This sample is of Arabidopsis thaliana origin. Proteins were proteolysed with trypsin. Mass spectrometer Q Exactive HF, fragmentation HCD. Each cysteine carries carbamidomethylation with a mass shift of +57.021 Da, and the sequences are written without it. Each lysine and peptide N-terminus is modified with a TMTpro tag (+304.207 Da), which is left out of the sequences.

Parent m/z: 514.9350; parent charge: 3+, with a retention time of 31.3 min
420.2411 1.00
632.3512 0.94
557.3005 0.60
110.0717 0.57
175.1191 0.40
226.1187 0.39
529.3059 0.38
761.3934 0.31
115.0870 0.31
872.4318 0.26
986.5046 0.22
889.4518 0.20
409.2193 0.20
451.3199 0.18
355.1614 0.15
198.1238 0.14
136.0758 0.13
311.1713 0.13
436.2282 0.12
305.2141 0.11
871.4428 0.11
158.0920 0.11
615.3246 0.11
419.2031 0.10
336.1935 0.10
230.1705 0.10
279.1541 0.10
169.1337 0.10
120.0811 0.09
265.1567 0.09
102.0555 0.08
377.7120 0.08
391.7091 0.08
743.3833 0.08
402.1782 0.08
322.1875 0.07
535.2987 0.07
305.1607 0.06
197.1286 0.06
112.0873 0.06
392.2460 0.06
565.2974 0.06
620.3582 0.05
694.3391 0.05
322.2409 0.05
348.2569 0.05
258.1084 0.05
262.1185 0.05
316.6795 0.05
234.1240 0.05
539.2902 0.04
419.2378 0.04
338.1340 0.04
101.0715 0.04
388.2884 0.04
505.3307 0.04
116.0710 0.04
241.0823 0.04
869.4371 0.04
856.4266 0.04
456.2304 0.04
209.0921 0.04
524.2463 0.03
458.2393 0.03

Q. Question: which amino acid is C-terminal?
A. It is arginine (R).

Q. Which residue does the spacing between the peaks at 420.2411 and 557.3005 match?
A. The gap equals 137.0594 and corresponds to histidine (H), which has a residue mass of 137.0589.

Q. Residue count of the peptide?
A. It has 10 residues.

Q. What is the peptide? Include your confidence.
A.
* DHPQEPVNFR, probability 90%

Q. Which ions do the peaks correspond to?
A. 101.0715 [Q immonium], 102.0555 [E immonium], 110.0717 [H immonium], 112.0873 [R-NH3 immonium], 120.0811 [F immonium], 158.0920 [y1-NH3], 169.1337 [int(PV-CO)], 175.1191 [y1], 197.1286 [int(PV)], 198.1238 [int(PQ-CO)], 226.1187 [int(PQ)], 234.1240 [int(NF-CO)], 258.1084 [int(QE)], 262.1185 [int(NF)], 279.1541 [b2++], 305.1607 [y2-NH3], 305.2141 [tag ion], 311.1713 [int(PVN)], 316.6795 [y5++], 322.1875 [y2], 355.1614 [int(PQE)], 391.7091 [b4++], 392.2460 [a1], 419.2031 [y3-NH3], 420.2411 [b1], 436.2282 [y3], 456.2304 [b5++], 458.2393 [int(PVNF)], 529.3059 [a2], 535.2987 [y4], 539.2902 [b2-H2O], 557.3005 [b2], 615.3246 [y5-NH3], 632.3512 [y5], 743.3833 [y6-H2O], 761.3934 [y6], 871.4428 [y7-H2O], 872.4318 [y7-NH3], 889.4518 [y7], 986.5046 [y8]

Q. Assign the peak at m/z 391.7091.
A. The peak at m/z 391.7091 is the ion b4++, which here means the first 4 residues (DHPQ), charge 2+.

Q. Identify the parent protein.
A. Ent-kaurene oxidase, chloroplastic (KO, Q93ZB2), residues 177 to 186; the same sequence is also encoded elsewhere (other genes: 3).

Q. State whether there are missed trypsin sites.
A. No site was missed.

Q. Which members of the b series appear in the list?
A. b1, b2, b4 and b5.